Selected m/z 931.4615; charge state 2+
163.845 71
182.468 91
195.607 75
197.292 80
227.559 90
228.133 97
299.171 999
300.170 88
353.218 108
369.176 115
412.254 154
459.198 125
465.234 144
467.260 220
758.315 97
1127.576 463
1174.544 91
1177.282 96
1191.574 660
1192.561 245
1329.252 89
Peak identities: y11+ 1191.574; b3+ +AGK[+42.0106] 299.171; b4+ +L 412.254; y11-CH4SO+ 1127.576; y11-NH3+ 1174.544; internal GK[+42.0106] 228.133
Top candidate: AGK[+42.0106]LC[+57.0215]VPAM[+15.9949]NVNDSVTK
P(correct): 60%
Next best: anything else (confidence 40%)
Precursor neutral mass: 1860.908 Da

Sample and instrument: The specimen is from Mus musculus. Experimental condition: strain: 3T3-L1; material: differentiating adipocyte cells; extract: acetyl-lysine peptide immunoaffinity enrichment. The peptides come from proteins digested with trypsin. Instrument used: Q Exactive HF.